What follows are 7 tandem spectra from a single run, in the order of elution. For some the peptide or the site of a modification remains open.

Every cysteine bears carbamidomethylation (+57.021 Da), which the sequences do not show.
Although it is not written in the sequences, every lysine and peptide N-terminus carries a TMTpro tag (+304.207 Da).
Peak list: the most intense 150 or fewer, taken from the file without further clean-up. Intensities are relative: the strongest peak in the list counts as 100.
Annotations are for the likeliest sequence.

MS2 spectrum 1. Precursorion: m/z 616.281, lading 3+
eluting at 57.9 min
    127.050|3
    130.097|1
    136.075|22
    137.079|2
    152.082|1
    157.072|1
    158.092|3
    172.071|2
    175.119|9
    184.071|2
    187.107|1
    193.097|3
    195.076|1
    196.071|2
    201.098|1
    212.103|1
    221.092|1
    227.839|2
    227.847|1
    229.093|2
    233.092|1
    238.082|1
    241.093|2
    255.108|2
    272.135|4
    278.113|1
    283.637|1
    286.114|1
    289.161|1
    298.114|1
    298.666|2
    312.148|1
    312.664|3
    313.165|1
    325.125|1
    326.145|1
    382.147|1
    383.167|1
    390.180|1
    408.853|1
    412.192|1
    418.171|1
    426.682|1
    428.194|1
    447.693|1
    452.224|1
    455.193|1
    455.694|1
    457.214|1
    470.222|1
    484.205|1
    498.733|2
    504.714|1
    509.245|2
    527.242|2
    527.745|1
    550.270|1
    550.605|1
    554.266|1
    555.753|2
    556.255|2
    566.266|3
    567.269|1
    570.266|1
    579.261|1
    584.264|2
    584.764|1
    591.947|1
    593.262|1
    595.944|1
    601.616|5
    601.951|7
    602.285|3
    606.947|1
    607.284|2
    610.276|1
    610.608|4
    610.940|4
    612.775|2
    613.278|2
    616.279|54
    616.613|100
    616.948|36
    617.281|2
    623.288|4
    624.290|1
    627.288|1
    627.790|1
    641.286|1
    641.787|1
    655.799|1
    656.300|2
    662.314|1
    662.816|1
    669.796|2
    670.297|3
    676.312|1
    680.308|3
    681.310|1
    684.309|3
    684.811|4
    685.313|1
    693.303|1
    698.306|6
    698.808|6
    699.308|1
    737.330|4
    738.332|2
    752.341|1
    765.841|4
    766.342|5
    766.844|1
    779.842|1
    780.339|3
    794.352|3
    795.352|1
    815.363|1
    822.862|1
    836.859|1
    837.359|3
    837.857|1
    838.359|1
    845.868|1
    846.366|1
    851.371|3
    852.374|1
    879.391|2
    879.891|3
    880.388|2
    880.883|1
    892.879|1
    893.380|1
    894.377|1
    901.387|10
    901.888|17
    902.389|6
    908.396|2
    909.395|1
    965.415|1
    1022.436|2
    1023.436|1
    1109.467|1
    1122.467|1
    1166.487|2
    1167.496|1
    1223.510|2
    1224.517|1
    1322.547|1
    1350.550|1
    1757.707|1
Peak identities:
- y1 +R, 175.12
- y7, 780.34
- y8 +N, 894.38
- y8 2+, 447.69
- y9 2+ +N, 504.71
- b12 2+, 836.86
- y1-NH3, 158.09
- precursor-H2O 3+, 610.28
- precursor-NH3 3+, 610.61
- precursor 3+, 616.28
- precursor-NH3 3+ isotope, 610.94
- precursor 3+ isotope, 616.61
- precursor 3+ 2nd isotope, 616.95
- precursor 3+ 3rd isotope, 617.28
Best candidate: S(ph)NRPNNNPGGS(ph)LR [45%]

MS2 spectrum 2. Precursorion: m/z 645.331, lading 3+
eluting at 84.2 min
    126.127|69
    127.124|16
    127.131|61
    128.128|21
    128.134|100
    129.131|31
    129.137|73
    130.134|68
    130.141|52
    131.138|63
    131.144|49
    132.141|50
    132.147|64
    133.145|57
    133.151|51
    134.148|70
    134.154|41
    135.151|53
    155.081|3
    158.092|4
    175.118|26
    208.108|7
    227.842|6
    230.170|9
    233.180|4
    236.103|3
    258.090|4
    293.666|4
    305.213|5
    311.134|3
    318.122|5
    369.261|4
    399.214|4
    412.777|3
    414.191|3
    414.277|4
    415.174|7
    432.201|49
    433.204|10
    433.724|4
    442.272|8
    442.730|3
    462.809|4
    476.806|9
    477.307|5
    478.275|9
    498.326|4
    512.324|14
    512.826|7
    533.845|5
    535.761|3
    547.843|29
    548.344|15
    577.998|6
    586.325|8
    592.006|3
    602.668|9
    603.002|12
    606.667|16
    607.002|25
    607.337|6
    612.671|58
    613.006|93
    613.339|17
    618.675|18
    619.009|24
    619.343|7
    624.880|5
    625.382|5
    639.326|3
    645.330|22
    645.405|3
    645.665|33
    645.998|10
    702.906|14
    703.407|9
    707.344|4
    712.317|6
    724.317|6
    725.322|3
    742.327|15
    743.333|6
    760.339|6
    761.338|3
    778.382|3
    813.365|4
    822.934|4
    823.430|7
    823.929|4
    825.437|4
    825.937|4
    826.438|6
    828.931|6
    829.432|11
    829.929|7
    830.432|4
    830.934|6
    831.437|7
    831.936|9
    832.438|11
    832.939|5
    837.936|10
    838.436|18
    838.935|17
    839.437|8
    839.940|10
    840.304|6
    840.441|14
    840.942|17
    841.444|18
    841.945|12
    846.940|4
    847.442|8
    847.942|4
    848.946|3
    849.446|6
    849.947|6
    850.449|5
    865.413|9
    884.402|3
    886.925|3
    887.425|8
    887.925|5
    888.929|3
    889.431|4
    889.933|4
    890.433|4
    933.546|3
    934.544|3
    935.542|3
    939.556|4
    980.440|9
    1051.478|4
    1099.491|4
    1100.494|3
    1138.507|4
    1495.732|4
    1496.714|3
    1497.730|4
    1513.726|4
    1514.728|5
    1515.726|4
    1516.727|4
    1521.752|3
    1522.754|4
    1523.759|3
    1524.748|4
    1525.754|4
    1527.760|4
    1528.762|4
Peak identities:
- y1 +R, 175.12
- y3 +PC, 432.20
- y7, 840.30
- b1 2+ +K, 369.26
- b2 2+ +S, 412.78
- b3 2+ +Q, 476.81
- b4 2+ +A, 512.32
- b5 2+ +A, 547.84
- b7 2+ +PG, 624.88
- y1-NH3, 158.09
- y2-NH3, 318.12
- y3-H2O, 414.19
- y3-NH3, 415.17
- y7-H3PO4, 742.33
- y8-H3PO4, 813.37
- y9-H3PO4, 884.40
- y11-H3PO4, 1099.49
- b9-H3PO4 2+, 702.91
- precursor-H3PO4 3+, 612.67
- precursor-H2O 3+, 639.33
- precursor 3+, 645.33
- tag ion, 305.21
- tag reporter, 126.13
- tag reporter, 127.12
- tag reporter, 127.13
- tag reporter, 128.13
- tag reporter, 128.13
- tag reporter, 129.13
- tag reporter, 129.14
- tag reporter, 130.13
- tag reporter, 130.14
- tag reporter, 131.14
- tag reporter, 131.14
- tag reporter, 132.14
- tag reporter, 132.15
- tag reporter, 133.15
- tag reporter, 133.15
- tag reporter, 134.15
- tag reporter, 134.15
- tag reporter, 135.15
- y3 isotope, 433.20
- b3 2+ isotope, 477.31
- b4 2+ isotope, 512.83
- b5 2+ isotope, 548.34
- precursor-H3PO4 3+ isotope, 613.01
- precursor-H3PO4 3+ 2nd isotope, 613.34
- b7 2+ isotope, 625.38
- precursor 3+ isotope, 645.67
- precursor 3+ 2nd isotope, 646.00
- b9-H3PO4 2+ isotope, 703.41
- y7-H3PO4 isotope, 743.33
- y11-H3PO4 isotope, 1100.49
Best candidate: KSQAAPGSS(ph)PCR [90%]; alternatively KSQAAPGS(ph)SPCR [5%]
These differ only in where the modification sits.
Further peaks fit a co-eluting peptide: HSGPNSADSANDGFVR (3+, m/z 645.65): y4 478.28, b3 586.33, y6 707.34, y7 778.38, y8 865.41, y9 980.44, y10 1051.48, y11 1138.51

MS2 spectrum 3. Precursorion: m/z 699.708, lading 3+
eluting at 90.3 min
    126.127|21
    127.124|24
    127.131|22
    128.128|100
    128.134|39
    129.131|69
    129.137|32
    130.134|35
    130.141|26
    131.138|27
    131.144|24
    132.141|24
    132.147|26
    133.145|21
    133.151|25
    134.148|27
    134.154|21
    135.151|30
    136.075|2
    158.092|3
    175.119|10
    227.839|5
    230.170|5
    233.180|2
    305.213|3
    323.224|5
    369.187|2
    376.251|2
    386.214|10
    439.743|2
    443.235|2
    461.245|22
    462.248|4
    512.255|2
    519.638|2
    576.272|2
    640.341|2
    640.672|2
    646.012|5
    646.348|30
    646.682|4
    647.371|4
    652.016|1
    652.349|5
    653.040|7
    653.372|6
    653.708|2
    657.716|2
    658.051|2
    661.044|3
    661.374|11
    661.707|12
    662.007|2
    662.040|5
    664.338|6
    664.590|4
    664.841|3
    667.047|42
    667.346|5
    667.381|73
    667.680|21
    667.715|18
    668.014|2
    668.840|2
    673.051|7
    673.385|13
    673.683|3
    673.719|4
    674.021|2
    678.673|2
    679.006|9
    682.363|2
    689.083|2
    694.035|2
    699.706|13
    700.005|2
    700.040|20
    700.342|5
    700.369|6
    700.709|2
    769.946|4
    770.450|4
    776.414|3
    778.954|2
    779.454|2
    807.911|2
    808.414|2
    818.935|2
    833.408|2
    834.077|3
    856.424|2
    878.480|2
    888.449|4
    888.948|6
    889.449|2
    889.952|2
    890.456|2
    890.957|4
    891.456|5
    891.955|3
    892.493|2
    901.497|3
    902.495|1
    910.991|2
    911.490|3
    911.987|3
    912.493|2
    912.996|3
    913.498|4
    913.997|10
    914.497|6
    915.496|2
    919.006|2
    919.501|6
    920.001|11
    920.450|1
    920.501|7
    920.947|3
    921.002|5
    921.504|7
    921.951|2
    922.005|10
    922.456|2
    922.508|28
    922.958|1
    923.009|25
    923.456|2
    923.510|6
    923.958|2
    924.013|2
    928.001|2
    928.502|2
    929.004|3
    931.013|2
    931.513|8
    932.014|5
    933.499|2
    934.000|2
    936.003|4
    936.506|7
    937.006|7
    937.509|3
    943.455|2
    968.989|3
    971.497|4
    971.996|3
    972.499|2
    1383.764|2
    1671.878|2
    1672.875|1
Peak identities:
- y1 +R, 175.12
- y4 +AQS, 461.25
- y5 +D, 576.27
- b1 +A, 376.25
- b8 2+, 818.94
- y1-NH3, 158.09
- y4-H2O, 443.24
- b5-H3PO4, 878.48
- b5-H3PO4 2+, 439.74
- b8-H3PO4 2+, 769.95
- precursor-H3PO4 3+, 667.05
- precursor-NH3 3+, 694.04
- precursor 3+, 699.71
- imm. Y, 136.08
- tag ion, 305.21
- tag reporter, 126.13
- tag reporter, 127.12
- tag reporter, 127.13
- tag reporter, 128.13
- tag reporter, 128.13
- tag reporter, 129.13
- tag reporter, 129.14
- tag reporter, 130.13
- tag reporter, 130.14
- tag reporter, 131.14
- tag reporter, 131.14
- tag reporter, 132.14
- tag reporter, 132.15
- tag reporter, 133.15
- tag reporter, 133.15
- tag reporter, 134.15
- tag reporter, 134.15
- tag reporter, 135.15
- y4 isotope, 462.25
- precursor-H3PO4 3+ isotope, 667.38
- precursor-H3PO4 3+ 2nd isotope, 667.72
- precursor 3+ isotope, 700.04
- precursor 3+ 2nd isotope, 700.37
- precursor 3+ 3rd isotope, 700.71
- b8-H3PO4 2+ isotope, 770.45
Best candidate: AYRNS(ph)IKDAQSR [99%]

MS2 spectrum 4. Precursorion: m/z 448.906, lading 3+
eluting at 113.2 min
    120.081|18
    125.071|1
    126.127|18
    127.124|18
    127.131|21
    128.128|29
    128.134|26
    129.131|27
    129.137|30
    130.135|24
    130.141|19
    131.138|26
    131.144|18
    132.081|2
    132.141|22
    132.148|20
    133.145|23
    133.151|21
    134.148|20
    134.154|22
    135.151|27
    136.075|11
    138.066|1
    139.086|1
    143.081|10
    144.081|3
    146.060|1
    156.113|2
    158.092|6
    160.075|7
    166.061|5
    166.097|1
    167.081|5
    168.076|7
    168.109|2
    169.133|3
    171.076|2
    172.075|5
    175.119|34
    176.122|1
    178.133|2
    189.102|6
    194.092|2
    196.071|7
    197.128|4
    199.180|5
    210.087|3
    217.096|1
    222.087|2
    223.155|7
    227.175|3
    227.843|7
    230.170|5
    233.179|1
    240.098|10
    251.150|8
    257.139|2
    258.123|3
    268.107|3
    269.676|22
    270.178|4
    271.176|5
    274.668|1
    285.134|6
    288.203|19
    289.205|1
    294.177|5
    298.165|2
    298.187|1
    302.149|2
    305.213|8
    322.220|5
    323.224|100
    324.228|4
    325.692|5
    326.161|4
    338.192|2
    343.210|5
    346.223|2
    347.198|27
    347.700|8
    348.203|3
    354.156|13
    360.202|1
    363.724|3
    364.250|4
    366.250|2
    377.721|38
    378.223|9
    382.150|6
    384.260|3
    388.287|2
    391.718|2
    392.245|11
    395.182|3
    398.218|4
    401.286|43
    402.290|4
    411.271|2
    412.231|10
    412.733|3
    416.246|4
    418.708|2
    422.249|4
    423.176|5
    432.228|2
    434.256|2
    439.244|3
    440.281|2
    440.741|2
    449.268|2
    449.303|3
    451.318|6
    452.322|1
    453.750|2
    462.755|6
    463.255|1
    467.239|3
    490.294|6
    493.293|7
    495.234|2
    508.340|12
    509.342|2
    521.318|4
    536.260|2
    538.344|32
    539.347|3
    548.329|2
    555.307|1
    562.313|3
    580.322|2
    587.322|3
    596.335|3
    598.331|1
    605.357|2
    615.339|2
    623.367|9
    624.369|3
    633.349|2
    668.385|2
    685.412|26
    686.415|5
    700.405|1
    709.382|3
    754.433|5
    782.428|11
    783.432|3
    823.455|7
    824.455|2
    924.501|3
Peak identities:
- y1 +R, 175.12
- y2 +L, 288.20
- y3 +L, 401.29
- y4 +H, 538.34
- y4 2+, 269.68
- y5 +F, 685.41
- y5 2+, 343.21
- b2 +TS, 493.29
- y1-NH3, 158.09
- y2-NH3, 271.18
- y3-NH3, 384.26
- y4-NH3, 521.32
- y5-NH3, 668.39
- y6-H3PO4, 754.43
- y6-H3PO4 2+, 377.72
- b3-H3PO4, 562.31
- b4-H3PO4, 709.38
- precursor-H3PO4 3+, 416.25
- int. FHL, 398.22
- imm. F, 120.08
- tag ion, 305.21
- tag reporter, 126.13
- tag reporter, 127.12
- tag reporter, 127.13
- tag reporter, 128.13
- tag reporter, 128.13
- tag reporter, 129.13
- tag reporter, 129.14
- tag reporter, 130.14
- tag reporter, 130.14
- tag reporter, 131.14
- tag reporter, 131.14
- tag reporter, 132.14
- tag reporter, 132.15
- tag reporter, 133.15
- tag reporter, 133.15
- tag reporter, 134.15
- tag reporter, 134.15
- tag reporter, 135.15
- y1 isotope, 176.12
- y4 2+ isotope, 270.18
- y2 isotope, 289.21
- y6-H3PO4 2+ isotope, 378.22
- y3 isotope, 402.29
- y4 isotope, 539.35
- y5 isotope, 686.42
Best candidate: TSS(ph)FHLLR [95%]

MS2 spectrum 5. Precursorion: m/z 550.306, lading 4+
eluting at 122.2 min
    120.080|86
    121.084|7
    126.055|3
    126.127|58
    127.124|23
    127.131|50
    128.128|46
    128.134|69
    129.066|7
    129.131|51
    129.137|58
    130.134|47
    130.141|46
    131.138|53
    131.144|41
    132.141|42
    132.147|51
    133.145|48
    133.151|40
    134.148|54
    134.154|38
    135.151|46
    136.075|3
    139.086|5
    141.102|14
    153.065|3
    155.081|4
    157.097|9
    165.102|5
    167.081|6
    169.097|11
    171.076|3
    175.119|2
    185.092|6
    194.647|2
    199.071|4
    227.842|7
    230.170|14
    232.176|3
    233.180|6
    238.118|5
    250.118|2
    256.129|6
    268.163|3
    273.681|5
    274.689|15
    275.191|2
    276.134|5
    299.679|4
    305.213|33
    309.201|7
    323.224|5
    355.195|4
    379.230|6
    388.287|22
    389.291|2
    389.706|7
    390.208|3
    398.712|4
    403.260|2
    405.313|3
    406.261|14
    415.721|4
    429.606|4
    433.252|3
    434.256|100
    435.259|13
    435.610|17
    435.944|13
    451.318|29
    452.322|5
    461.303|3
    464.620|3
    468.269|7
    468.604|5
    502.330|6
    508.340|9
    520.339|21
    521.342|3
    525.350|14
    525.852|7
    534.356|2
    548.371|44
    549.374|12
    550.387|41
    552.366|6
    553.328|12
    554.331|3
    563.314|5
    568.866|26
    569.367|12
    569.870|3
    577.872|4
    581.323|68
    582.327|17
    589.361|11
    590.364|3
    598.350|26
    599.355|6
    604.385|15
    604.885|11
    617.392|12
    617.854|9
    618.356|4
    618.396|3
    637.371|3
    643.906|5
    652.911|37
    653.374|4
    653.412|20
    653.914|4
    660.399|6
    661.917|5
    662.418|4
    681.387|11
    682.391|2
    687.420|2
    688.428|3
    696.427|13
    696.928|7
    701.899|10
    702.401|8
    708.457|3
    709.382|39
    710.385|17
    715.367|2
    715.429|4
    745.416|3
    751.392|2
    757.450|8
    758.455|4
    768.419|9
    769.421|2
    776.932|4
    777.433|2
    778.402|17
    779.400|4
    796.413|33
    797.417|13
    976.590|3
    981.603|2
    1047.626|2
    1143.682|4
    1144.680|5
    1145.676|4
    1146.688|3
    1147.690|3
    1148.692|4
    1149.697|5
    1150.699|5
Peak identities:
- y1 +K, 451.32
- y2 +P, 548.37
- y2 2+, 274.69
- y3 +S(ph), 715.37
- y5 2+ +SK, 617.85
- y6 2+ +A, 653.37
- y7 2+ +P, 701.90
- y7 3+, 468.27
- y8 2+ +S, 745.42
- b1 +E, 434.26
- b2 +F, 581.32
- b3 +Q, 709.38
- b4 +S, 796.41
- y3-H3PO4, 617.39
- y3-H3PO4 2+, 309.20
- y4-H3PO4 2+, 525.35
- y5-H3PO4 2+, 568.87
- y6-H3PO4 2+, 604.39
- y7-H3PO4 2+, 652.91
- y8-H3PO4 2+, 696.43
- b2-H2O, 563.31
- b4-H2O, 778.40
- b9-H3PO4 2+, 776.93
- a1, 406.26
- a2, 553.33
- a3, 681.39
- a4, 768.42
- int. PA-CO, 141.10
- int. SP-CO, 157.10
- int. SP-H2O, 167.08
- int. PA, 169.10
- int. SP, 185.09
- int. SPA-H2O, 238.12
- int. SPA, 256.13
- int. FQ, 276.13
- int. SK-H2O, 502.33
- int. SK, 520.34
- int. PASK, 688.43
- imm. F, 120.08
- tag ion, 305.21
- tag reporter, 126.13
- tag reporter, 127.12
- tag reporter, 127.13
- tag reporter, 128.13
- tag reporter, 128.13
- tag reporter, 129.13
- tag reporter, 129.14
- tag reporter, 130.13
- tag reporter, 130.14
- tag reporter, 131.14
- tag reporter, 131.14
- tag reporter, 132.14
- tag reporter, 132.15
- tag reporter, 133.15
- tag reporter, 133.15
- tag reporter, 134.15
- tag reporter, 134.15
- tag reporter, 135.15
- imm. F isotope, 121.08
- y2 2+ isotope, 275.19
- b1 isotope, 435.26
- y1 isotope, 452.32
- y7 3+ isotope, 468.60
- int. SK isotope, 521.34
- y4-H3PO4 2+ isotope, 525.85
- y2 isotope, 549.37
- a2 isotope, 554.33
- y5-H3PO4 2+ isotope, 569.37
- y5-H3PO4 2+ 2nd isotope, 569.87
- b2 isotope, 582.33
- y6-H3PO4 2+ isotope, 604.89
- y5 2+ isotope, 618.36
- y3-H3PO4 isotope, 618.40
- y7-H3PO4 2+ isotope, 653.41
- y7-H3PO4 2+ 2nd isotope, 653.91
- a3 isotope, 682.39
- y8-H3PO4 2+ isotope, 696.93
- y7 2+ isotope, 702.40
- b3 isotope, 710.39
- a4 isotope, 769.42
- b9-H3PO4 2+ isotope, 777.43
- b4-H2O isotope, 779.40
- b4 isotope, 797.42
Best candidate: EFQSPASKS(ph)PK [98%]

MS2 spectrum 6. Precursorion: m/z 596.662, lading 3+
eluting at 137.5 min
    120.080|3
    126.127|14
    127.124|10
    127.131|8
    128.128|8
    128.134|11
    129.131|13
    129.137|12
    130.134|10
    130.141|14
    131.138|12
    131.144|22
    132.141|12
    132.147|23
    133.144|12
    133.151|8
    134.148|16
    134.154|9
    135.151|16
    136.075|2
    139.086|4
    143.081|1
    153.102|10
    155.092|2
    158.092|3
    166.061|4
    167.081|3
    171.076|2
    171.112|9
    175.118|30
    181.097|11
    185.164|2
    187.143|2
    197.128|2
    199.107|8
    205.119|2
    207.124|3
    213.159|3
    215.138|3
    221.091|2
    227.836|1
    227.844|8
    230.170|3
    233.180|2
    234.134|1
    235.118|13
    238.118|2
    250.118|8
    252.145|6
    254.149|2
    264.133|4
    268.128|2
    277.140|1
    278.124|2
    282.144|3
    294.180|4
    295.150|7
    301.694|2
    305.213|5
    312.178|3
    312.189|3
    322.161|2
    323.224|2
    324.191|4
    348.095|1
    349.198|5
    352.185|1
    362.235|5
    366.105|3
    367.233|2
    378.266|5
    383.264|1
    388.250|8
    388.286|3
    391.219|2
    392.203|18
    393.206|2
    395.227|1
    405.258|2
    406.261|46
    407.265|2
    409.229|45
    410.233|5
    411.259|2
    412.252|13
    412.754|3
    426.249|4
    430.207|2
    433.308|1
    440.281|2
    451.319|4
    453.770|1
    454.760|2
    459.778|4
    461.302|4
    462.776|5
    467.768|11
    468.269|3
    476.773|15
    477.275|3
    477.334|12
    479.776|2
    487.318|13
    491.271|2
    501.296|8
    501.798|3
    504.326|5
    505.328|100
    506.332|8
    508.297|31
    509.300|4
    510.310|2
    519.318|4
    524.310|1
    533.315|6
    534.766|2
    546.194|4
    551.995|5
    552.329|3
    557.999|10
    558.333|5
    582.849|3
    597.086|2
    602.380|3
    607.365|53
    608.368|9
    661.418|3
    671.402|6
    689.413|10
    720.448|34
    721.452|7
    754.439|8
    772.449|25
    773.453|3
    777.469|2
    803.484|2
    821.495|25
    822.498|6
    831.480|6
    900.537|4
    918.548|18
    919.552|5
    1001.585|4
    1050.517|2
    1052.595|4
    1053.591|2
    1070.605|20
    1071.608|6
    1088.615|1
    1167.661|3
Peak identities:
- y1 +R, 175.12
- y2 +H, 312.18
- y3 +P, 409.23
- y3 2+, 205.12
- y4 +V, 508.30
- y5 +V, 607.37
- y6 +L, 720.45
- y7 +T, 821.50
- y8 +P, 918.55
- y8 2+, 459.78
- b1 +T, 406.26
- b2 +V, 505.33
- b3 +P, 602.38
- b4 +S, 689.41
- y1-NH3, 158.09
- y2-NH3, 295.15
- y3-H2O, 391.22
- y3-NH3, 392.20
- y4-NH3, 491.27
- y7-H2O, 803.48
- y8-H2O, 900.54
- y9-H3PO4, 1001.59
- y9-H3PO4 2+, 501.30
- y10-H3PO4, 1088.62
- b2-H2O, 487.32
- b4-H2O, 671.40
- b5-H3PO4, 772.45
- b7-H2O, 1050.52
- a1, 378.27
- a2, 477.33
- a4, 661.42
- int. PT-CO, 171.11
- int. PT-H2O, 181.10
- int. LV-CO, 185.16
- int. TL-CO, 187.14
- int. VP, 197.13
- int. PT, 199.11
- int. PH-CO, 207.12
- int. LV, 213.16
- int. TL, 215.14
- int. PH, 235.12
- int. PTL-H2O, 294.18
- int. PTL, 312.19
- int. PST(ph)-H2O, 348.10
- int. PST(ph), 366.11
- int. PTLV, 411.26
- tag ion, 305.21
- tag reporter, 126.13
- tag reporter, 127.12
- tag reporter, 127.13
- tag reporter, 128.13
- tag reporter, 128.13
- tag reporter, 129.13
- tag reporter, 129.14
- tag reporter, 130.13
- tag reporter, 130.14
- tag reporter, 131.14
- tag reporter, 131.14
- tag reporter, 132.14
- tag reporter, 132.15
- tag reporter, 133.14
- tag reporter, 133.15
- tag reporter, 134.15
- tag reporter, 134.15
- tag reporter, 135.15
- y3-NH3 isotope, 393.21
- b1 isotope, 407.27
- y3 isotope, 410.23
- y9-H3PO4 2+ isotope, 501.80
- b2 isotope, 506.33
- y4 isotope, 509.30
- y5 isotope, 608.37
- y6 isotope, 721.45
- b5-H3PO4 isotope, 773.45
- y7 isotope, 822.50
- y8 isotope, 919.55
Best candidate: TVPST(ph)PTLVVPHR [99%]

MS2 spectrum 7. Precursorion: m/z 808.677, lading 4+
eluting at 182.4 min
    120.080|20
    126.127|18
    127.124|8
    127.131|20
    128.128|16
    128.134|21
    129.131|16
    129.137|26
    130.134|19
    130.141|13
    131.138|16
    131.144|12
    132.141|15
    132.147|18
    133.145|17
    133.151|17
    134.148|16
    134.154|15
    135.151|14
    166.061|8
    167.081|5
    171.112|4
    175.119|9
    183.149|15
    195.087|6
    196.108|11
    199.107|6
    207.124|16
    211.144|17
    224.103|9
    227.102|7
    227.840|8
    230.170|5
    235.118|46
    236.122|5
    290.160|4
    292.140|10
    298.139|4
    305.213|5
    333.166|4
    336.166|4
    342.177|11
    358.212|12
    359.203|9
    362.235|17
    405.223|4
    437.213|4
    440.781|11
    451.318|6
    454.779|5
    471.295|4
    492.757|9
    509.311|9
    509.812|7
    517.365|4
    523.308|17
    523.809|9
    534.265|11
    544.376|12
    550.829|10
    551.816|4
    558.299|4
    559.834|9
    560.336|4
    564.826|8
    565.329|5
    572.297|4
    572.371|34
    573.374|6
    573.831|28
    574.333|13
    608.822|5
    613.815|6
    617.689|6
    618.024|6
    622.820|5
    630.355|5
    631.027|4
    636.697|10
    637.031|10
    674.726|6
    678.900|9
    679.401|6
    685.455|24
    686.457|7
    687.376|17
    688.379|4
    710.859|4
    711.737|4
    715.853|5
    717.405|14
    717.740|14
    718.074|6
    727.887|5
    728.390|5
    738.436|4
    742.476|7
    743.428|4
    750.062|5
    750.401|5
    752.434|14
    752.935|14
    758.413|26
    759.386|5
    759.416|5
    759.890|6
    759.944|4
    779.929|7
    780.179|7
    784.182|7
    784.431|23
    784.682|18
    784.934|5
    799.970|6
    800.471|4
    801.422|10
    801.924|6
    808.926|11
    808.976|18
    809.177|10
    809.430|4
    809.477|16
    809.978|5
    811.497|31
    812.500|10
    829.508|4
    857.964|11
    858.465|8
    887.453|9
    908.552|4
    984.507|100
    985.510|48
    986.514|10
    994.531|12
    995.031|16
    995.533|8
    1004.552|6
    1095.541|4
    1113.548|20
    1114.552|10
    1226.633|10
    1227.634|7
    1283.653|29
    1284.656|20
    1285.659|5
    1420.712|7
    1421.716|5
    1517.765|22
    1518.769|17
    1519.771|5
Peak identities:
- y1 +R, 175.12
- y3 +PS, 359.20
- y6 +GTL, 630.36
- y7 +G, 687.38
- y8 +A, 758.41
- y9 +E, 887.45
- y10 +P, 984.51
- y10 2+, 492.76
- y11 +E, 1113.55
- y12 +L, 1226.63
- y12 2+, 613.82
- y13 +G, 1283.65
- y14 +H, 1420.71
- y14 2+, 710.86
- y15 +P, 1517.77
- y15 2+, 759.39
- y19 2+, 994.53
- b1 +G, 362.24
- b3 +PI, 572.37
- b4 +L, 685.46
- b5 +G, 742.48
- b8 2+ +S(ph)PH, 572.30
- b9 2+ +T, 622.82
- b11 2+ +PL, 727.89
- b12 2+ +F, 801.42
- b13 2+ +L, 857.96
- b18 3+, 750.06
- y3-NH3, 342.18
- y11-H2O, 1095.54
- b6-H3PO4, 811.50
- b7-H3PO4, 908.55
- b8-H3PO4 2+, 523.31
- b9-H3PO4 2+, 573.83
- b11-H3PO4 2+, 678.90
- b12-H3PO4 2+, 752.43
- a3, 544.38
- precursor-H3PO4 4+, 784.18
- int. LG, 171.11
- int. PI-CO, 183.15
- int. HG, 195.09
- int. TP, 199.11
- int. PH-CO, 207.12
- int. PI, 211.14
- int. EP, 227.10
- int. PH, 235.12
- int. PHG, 292.14
- int. PEA, 298.14
- int. PHT, 336.17
- int. PLF, 358.21
- int. LPHG, 405.22
- int. HGLE, 437.21
- int. PLFL, 471.30
- int. PHGLE, 534.27
- imm. F, 120.08
- tag ion, 305.21
- tag reporter, 126.13
- tag reporter, 127.12
- tag reporter, 127.13
- tag reporter, 128.13
- tag reporter, 128.13
- tag reporter, 129.13
- tag reporter, 129.14
- tag reporter, 130.13
- tag reporter, 130.14
- tag reporter, 131.14
- tag reporter, 131.14
- tag reporter, 132.14
- tag reporter, 132.15
- tag reporter, 133.15
- tag reporter, 133.15
- tag reporter, 134.15
- tag reporter, 134.15
- tag reporter, 135.15
- int. PH isotope, 236.12
- b8-H3PO4 2+ isotope, 523.81
- b3 isotope, 573.37
- b9-H3PO4 2+ isotope, 574.33
- b11-H3PO4 2+ isotope, 679.40
- b4 isotope, 686.46
- y7 isotope, 688.38
- b11 2+ isotope, 728.39
- b18 3+ isotope, 750.40
- b12-H3PO4 2+ isotope, 752.94
- y8 isotope, 759.42
- y15 2+ isotope, 759.89
- precursor-H3PO4 4+ isotope, 784.43
- precursor-H3PO4 4+ 2nd isotope, 784.68
- precursor-H3PO4 4+ 3rd isotope, 784.93
- b12 2+ isotope, 801.92
- b6-H3PO4 isotope, 812.50
- b13 2+ isotope, 858.47
- y10 isotope, 985.51
- y10 2nd isotope, 986.51
- y19 2+ isotope, 995.03
- y19 2+ 2nd isotope, 995.53
- y11 isotope, 1114.55
- y12 isotope, 1227.63
- y13 isotope, 1284.66
- y13 2nd isotope, 1285.66
- y14 isotope, 1421.72
- y15 isotope, 1518.77
- y15 2nd isotope, 1519.77
Best candidate: GPILGS(ph)PHTPLFLPHGLEPEAGGTLPSR [95%]

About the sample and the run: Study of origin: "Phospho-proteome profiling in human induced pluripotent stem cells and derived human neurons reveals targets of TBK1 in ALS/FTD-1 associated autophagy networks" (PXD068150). Sample origin: Homo sapiens. Sample details: method: TMTpro 18-plex, Orbitrap HCD MS2. Peptides were produced with trypsin as the protease. Precursors were fragmented using HCD.